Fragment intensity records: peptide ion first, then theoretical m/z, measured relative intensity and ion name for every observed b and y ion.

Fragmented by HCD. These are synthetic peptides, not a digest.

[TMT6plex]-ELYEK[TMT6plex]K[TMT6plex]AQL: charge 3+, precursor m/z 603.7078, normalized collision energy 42
132.102 (rel. 1) (y1)
359.213 (rel. 100) (b1)
472.297 (rel. 47) (b2)
523.360 (rel. 17) (y5++)
561.334 (rel. 14) (b5++)
587.882 (rel. 9) (y6++)
635.360 (rel. 24) (b3)
669.413 (rel. 26) (y7++)
688.456 (rel. 21) (y4)
725.955 (rel. 28) (y8++)
739.963 (rel. 3) (b6++)
764.403 (rel. 27) (b4)
775.482 (rel. 2) (b7++)
1045.713 (rel. 2) (y5)

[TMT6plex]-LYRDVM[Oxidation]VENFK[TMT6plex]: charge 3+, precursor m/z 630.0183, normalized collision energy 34
331.713 (rel. 14) (b3++)
343.254 (rel. 14) (b1)
376.276 (rel. 86) (y1)
389.226 (rel. 100) (b4++)
438.761 (rel. 14) (b5++)
512.278 (rel. 29) (b6++)
523.344 (rel. 57) (y2)
626.334 (rel. 29) (b8++)
637.387 (rel. 86) (y3)
766.430 (rel. 57) (y4)
865.498 (rel. 43) (y5)

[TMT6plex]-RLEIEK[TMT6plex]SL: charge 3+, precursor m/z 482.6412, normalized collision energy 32
132.102 (rel. 19) (y1)
193.639 (rel. 19) (b1++)
219.134 (rel. 47) (y2)
250.181 (rel. 3) (b2++)
314.703 (rel. 100) (b3++)
371.245 (rel. 10) (b4++)
435.766 (rel. 58) (b5++)
576.392 (rel. 74) (y3)
614.395 (rel. 25) (b6++)
628.398 (rel. 9) (b3)
657.911 (rel. 7) (b7++)
705.434 (rel. 50) (y4)
818.518 (rel. 29) (y5)
870.525 (rel. 11) (b5)
947.561 (rel. 4) (y6)

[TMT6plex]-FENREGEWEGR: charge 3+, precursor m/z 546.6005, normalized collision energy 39
175.119 (rel. 27) (y1)
232.140 (rel. 98) (y2)
274.135 (rel. 2) (y4++)
361.183 (rel. 15) (y3)
377.239 (rel. 21) (b1)
388.716 (rel. 14) (b4++)
453.238 (rel. 5) (b5++)
481.748 (rel. 4) (b6++)
506.281 (rel. 31) (b2)
509.739 (rel. 3) (y8++)
546.270 (rel. 53) (b7++)
547.262 (rel. 100) (y4)
566.760 (rel. 37) (y9++)
620.324 (rel. 8) (b3)
631.281 (rel. 5) (y10++)
639.309 (rel. 14) (b8++)
676.305 (rel. 5) (y5)
703.831 (rel. 21) (b9++)
732.341 (rel. 12) (b10++)
733.326 (rel. 26) (y6)
862.369 (rel. 10) (y7)
1091.532 (rel. 1) (b7)

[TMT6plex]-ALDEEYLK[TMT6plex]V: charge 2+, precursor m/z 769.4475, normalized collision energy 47
301.207 (rel. 100) (b1)
414.291 (rel. 31) (b2)
475.344 (rel. 26) (y2)
529.318 (rel. 97) (b3)
588.428 (rel. 10) (y3)
658.361 (rel. 40) (b4)
751.492 (rel. 6) (y4)
787.404 (rel. 52) (b5)
880.534 (rel. 2) (y5)
950.467 (rel. 14) (b6)
1009.577 (rel. 2) (y6)
1063.551 (rel. 4) (b7)
1124.604 (rel. 1) (y7)

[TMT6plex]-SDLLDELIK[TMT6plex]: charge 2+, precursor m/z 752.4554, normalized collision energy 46
317.202 (rel. 13) (b1)
376.276 (rel. 33) (y1)
432.229 (rel. 100) (b2)
489.360 (rel. 13) (y2)
545.313 (rel. 28) (b3)
602.444 (rel. 6) (y3)
658.397 (rel. 11) (b4)
731.486 (rel. 6) (y4)
773.424 (rel. 48) (b5)
846.513 (rel. 3) (y5)
902.467 (rel. 22) (b6)
959.597 (rel. 1) (y6)
1015.551 (rel. 4) (b7)